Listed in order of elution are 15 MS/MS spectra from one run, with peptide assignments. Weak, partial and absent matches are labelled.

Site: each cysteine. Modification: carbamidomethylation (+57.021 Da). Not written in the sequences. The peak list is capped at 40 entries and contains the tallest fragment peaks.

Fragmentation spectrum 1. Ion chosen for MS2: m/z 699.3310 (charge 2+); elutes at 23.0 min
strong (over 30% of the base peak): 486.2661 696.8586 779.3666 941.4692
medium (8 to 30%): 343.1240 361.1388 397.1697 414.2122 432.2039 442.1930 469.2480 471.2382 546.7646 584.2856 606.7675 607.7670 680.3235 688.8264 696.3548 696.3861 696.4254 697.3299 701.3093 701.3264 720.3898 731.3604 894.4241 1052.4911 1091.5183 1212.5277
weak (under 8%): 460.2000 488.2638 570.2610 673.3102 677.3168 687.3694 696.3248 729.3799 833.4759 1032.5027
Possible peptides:
- AICSAYFHNSAR picked at isotope +1 | more likely than not
Peak labels: y(5) at 584.2856 | y(6) at 731.3604 | y(7) at 894.4241 | y(9) at 1052.4911 | y(10) at 1212.5277 | y(10)++ at 606.7675

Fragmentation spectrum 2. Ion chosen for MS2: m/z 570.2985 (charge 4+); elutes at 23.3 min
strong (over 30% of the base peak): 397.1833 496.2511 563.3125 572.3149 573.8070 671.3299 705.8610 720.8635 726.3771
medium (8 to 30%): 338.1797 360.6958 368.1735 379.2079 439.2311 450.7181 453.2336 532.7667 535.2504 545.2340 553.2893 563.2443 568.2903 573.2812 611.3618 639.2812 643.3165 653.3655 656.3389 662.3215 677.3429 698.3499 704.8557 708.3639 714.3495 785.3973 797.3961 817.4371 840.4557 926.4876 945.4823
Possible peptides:
- SATHVFAASDRPAVIYSNNKK picked at isotope +2 | about even
- SATHVFAASDRPAVIYSN[Deamidated]NKK picked at isotope +1 | less likely
- SATHVFAASDRPAVIYSNN[Deamidated]KK picked at isotope +1 | less likely
Either deamidation, or the instrument picked a heavier isotope.
Peak labels under the best match: y(15)++ at 817.4371 | b(4) at 397.1833 | b(5) at 496.2511 | b(6) at 643.3165 | b(8) at 785.3973 | b(14)++ at 705.8610 | y(5)-H2O at 572.3149 | internal THV at 338.1797

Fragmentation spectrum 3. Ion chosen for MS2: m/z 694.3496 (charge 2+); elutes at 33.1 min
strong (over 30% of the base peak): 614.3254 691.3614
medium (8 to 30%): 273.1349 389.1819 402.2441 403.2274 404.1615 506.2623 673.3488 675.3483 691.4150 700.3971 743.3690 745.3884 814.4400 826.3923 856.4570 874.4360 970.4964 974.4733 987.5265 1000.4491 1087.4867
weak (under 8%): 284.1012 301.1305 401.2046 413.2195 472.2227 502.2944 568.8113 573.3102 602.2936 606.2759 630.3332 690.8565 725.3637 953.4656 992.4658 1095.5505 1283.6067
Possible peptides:
- NANLCNPTVLDR picked at isotope +1 | more likely than not
Peak labels: y(3) at 403.2274 | y(4) at 502.2944 | y(6) at 700.3971 | y(7) at 814.4400 | y(8) at 974.4733 | b(4) at 413.2195

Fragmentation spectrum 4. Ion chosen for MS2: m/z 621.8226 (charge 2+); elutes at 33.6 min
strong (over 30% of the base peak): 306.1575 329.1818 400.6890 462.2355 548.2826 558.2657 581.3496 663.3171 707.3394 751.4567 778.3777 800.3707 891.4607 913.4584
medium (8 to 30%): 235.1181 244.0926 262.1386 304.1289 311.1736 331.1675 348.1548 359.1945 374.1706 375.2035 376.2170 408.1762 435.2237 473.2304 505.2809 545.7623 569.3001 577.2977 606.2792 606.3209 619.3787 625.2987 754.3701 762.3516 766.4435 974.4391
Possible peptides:
- SQLLHDIEMR picked at isotope +1 | almost certain
Peak labels: y(2) at 306.1575 | y(4) at 548.2826 | y(5) at 663.3171 | y(6) at 800.3707 | y(6)++ at 400.6890 | y(7) at 913.4584 | b(3) at 329.1818 | y(9)-NH3++ at 569.3001 | b(3)-H2O at 311.1736 | internal IEM at 374.1706

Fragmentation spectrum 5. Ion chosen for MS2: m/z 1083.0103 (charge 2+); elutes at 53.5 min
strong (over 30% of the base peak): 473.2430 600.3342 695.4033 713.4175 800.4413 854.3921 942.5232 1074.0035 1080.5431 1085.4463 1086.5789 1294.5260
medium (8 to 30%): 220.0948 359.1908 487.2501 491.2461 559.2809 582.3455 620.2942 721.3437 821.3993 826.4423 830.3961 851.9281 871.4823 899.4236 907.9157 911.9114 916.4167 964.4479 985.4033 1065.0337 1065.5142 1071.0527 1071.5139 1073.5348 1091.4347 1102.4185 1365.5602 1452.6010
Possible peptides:
- IQSASLISAADEEETEGTLSN | almost certain
Cleavage: one end was not made by the enzyme
Peak labels: y(2) at 220.0948 | y(5) at 491.2461 | y(6) at 620.2942 | y(7) at 721.3437 | y(12) at 1294.5260 | y(13) at 1365.5602 | y(14) at 1452.6010 | b(5) at 487.2501 | b(6) at 600.3342 | b(7) at 713.4175 | b(8) at 800.4413 | b(9) at 871.4823 | b(10) at 942.5232 | y(10)-NH3 at 1091.4347 | b(7)-H2O at 695.4033 | precursor-H2O++ at 1074.0035 | internal SASL at 359.1908

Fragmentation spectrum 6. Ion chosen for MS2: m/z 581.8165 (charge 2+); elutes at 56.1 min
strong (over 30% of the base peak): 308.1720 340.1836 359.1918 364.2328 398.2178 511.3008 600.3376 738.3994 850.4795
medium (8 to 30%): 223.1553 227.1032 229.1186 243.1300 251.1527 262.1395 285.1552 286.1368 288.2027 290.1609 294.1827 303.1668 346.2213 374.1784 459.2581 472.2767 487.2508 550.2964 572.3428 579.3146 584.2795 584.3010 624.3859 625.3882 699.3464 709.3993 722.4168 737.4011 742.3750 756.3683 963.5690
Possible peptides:
- GLHLYDGLFK | more likely than not
Peak labels: y(2) at 294.1827 | y(5) at 579.3146 | y(5)++ at 290.1609 | y(6) at 742.3750 | b(3) at 308.1720 | b(6) at 699.3464 | b(7) at 756.3683

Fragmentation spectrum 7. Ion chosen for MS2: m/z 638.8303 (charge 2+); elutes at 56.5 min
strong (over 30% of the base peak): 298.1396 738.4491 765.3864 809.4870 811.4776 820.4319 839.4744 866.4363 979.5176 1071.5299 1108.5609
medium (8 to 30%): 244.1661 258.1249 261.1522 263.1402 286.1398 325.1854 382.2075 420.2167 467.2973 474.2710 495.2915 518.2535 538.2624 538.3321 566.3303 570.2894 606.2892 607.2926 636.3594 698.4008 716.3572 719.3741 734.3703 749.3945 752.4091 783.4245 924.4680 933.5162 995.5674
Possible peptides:
- [Delta:H(2)C(2)]-AAELTNLFESR | more likely than not
Peak labels: y(4) at 538.2624 | y(6) at 765.3864 | y(7) at 866.4363 | y(8) at 979.5176 | y(9) at 1108.5609 | b(3) at 298.1396

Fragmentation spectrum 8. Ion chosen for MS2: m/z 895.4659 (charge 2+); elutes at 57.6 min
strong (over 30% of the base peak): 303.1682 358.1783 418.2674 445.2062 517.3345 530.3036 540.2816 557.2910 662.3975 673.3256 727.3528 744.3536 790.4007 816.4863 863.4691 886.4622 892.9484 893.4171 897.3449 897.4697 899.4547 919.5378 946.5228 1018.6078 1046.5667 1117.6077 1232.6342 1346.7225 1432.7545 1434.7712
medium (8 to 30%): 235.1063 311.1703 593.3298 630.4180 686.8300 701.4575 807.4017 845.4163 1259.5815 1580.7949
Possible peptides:
- PIM[Oxidation]SLDATEDAIVGTLK | almost certain
Source protein: Vacuolar-sorting protein BRO1 (BRO1, F4HXZ1)
Organism: Arabidopsis thaliana
Peak labels: y(4) at 418.2674 | y(5) at 517.3345 | y(6) at 630.4180 | y(7) at 701.4575 | y(8) at 816.4863 | y(10) at 1046.5667 | y(11) at 1117.6077 | y(12) at 1232.6342 | y(14) at 1432.7545 | y(15)++ at 790.4007 | b(3) at 358.1783 | b(4) at 445.2062 | b(6) at 673.3256 | b(7) at 744.3536 | b(8) at 845.4163 | b(5)-H2O at 540.2816 | precursor-CH4SO++ at 863.4691 | precursor-H2O++ at 886.4622

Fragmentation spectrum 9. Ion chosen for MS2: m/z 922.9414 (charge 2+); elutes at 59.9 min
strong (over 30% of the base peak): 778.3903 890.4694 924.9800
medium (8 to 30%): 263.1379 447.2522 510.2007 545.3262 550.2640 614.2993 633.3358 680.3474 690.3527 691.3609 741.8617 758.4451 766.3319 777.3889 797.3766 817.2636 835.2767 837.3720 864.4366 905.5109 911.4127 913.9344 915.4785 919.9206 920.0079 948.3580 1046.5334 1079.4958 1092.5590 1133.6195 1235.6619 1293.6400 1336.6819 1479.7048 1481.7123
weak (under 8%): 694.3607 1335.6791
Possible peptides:
- FSQM[Oxidation]N[Deamidated]SDLFGGVDAIVK | highly likely
Peak labels: y(5) at 545.3262 | y(8) at 758.4451 | y(9) at 905.5109 | y(11) at 1133.6195 | y(13) at 1335.6791 | y(14)++ at 741.8617 | b(4) at 510.2007 | y(15)-NH3++ at 797.3766 | precursor-H2O++ at 913.9344 | y(13) 13C at 1336.6819

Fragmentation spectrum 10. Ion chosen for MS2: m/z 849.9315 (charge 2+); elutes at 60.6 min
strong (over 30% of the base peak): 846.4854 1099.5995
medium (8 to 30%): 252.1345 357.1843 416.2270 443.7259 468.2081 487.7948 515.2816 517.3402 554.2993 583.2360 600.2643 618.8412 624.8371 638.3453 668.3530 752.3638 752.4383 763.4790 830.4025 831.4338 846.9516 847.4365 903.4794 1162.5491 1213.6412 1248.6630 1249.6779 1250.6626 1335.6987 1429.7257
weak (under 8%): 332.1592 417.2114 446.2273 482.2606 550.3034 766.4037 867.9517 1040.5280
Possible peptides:
- [Acetyl]-LNSENPVADAESIVAK | less likely
Peak labels: y(5) at 517.3402 | y(9) at 903.4794 | y(11) at 1099.5995 | y(11)++ at 550.3034 | y(12) at 1213.6412 | y(14) at 1429.7257 | b(5) at 600.2643 | y(9)-NH3++ at 443.7259 | b(2)-H2O at 252.1345 | b(4)-H2O at 468.2081 | b(5)-NH3 at 583.2360

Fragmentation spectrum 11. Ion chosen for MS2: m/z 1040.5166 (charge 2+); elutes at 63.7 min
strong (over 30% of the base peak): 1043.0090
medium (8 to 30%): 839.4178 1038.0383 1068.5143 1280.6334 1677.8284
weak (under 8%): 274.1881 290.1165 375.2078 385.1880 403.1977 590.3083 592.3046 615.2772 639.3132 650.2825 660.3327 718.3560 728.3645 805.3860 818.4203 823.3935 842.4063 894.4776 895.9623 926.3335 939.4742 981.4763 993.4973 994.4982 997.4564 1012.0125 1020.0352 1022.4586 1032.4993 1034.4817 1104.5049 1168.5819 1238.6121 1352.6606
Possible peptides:
- MASLPDINAVSYDICGVVR | almost certain
Cleavage: one end was not made by the enzyme
Peak labels: y(2) at 274.1881 | y(5) at 590.3083 | y(7) at 818.4203 | y(8) at 981.4763 | y(9) at 1068.5143 | y(11) at 1238.6121 | y(12) at 1352.6606 | y(15) at 1677.8284 | y(15)++ at 839.4178 | y(16)++ at 895.9623 | y(17)++ at 939.4742 | b(3) at 290.1165 | b(4) at 403.1977 | b(6) at 615.2772 | b(7) at 728.3645 | b(8) at 842.4063 | b(4)-H2O at 385.1880 | b(10)-H2O at 994.4982 | a(4) at 375.2078

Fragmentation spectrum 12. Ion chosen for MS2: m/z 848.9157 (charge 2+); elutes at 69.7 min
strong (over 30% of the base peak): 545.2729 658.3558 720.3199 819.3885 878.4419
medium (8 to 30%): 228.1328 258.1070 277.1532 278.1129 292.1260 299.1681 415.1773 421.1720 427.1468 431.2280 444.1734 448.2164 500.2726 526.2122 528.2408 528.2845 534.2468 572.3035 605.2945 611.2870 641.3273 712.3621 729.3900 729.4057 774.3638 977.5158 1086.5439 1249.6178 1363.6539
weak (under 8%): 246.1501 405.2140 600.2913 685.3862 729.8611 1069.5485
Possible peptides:
- LYQEADVPGLYNLAM | almost certain
Cleavage: one end was not made by the enzyme
Peak labels: y(4) at 448.2164 | y(5) at 611.2870 | y(8) at 878.4419 | y(9) at 977.5158 | b(2) at 277.1532 | b(3) at 405.2140 | b(4) at 534.2468 | b(5) at 605.2945 | b(6) at 720.3199 | b(7) at 819.3885 | b(10) at 1086.5439 | b(11) at 1249.6178 | b(12) at 1363.6539 | internal NL at 228.1328 | internal QE at 258.1070 | internal YN at 278.1129 | internal YQE at 421.1720 | internal PGLY at 431.2280 | internal QEAD at 444.1734 | internal PGLYN at 545.2729 | internal PGLYNL at 658.3558

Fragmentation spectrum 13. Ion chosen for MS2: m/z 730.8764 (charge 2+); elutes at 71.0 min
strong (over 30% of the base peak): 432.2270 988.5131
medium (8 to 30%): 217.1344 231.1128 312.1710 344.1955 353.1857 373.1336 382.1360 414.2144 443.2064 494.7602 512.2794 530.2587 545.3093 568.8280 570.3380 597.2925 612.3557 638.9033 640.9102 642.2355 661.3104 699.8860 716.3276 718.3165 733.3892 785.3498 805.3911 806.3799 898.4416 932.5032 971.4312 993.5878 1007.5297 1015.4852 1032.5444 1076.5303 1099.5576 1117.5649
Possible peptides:
- [Delta:H(2)C(2)]-FGLEGGESLIPGMK | highly likely
Peak labels: y(4) at 432.2270 | y(5) at 545.3093 | y(10) at 988.5131 | y(10)++ at 494.7602 | y(11) at 1117.5649 | b(2) at 231.1128 | b(3) at 344.1955 | b(5) at 530.2587 | b(7) at 716.3276 | y(4)-H2O at 414.2144 | y(11)-H2O at 1099.5576 | b(8)-H2O at 785.3498 | b(9)-H2O at 898.4416 | internal EGGE at 373.1336

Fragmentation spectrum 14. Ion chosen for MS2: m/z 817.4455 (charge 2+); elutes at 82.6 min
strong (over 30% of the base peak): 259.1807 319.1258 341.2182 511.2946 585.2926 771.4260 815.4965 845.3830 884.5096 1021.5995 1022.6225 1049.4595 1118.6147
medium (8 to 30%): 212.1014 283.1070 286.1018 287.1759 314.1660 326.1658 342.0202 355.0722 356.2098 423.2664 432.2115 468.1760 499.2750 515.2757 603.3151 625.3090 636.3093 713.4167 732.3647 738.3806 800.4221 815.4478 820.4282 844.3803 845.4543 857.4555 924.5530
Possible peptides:
- [Delta:H(2)C(2)]-LFTQSFLPLDGEIK | about even
Peak labels: y(7) at 771.4260 | y(8) at 884.5096 | y(10) at 1118.6147 | b(2) at 287.1759 | b(5) at 603.3151 | b(7)-H2O at 845.4543 | a(2) at 259.1807

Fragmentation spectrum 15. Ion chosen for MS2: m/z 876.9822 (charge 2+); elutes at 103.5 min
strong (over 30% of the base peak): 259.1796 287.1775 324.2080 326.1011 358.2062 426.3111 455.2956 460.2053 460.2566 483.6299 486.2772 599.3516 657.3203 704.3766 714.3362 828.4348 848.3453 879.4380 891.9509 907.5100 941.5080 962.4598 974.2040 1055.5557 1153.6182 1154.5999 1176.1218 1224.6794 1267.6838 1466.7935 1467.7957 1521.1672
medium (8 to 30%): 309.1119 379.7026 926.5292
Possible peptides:
- [Delta:H(2)C(2)]-LFAQLVDLLQFYEK | highly likely
Peak labels: y(5) at 714.3362 | y(8) at 1055.5557 | y(9) at 1154.5999 | y(10) at 1267.6838 | y(12) at 1466.7935 | b(2) at 287.1775 | b(3) at 358.2062 | b(4) at 486.2772 | b(5) at 599.3516 | b(8) at 926.5292 | a(2) at 259.1796

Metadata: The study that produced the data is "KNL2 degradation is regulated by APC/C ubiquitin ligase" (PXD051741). The sample was sourced from Arabidopsis thaliana. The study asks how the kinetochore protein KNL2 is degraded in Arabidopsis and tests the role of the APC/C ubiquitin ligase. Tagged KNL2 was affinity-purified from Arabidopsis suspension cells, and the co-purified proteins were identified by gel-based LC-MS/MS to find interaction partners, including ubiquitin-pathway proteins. Recorded for this sample: extract: IgG bead affinity purification, in-gel tryptic digest. The enzyme used for digestion was trypsin. Acquisition was done on maXis.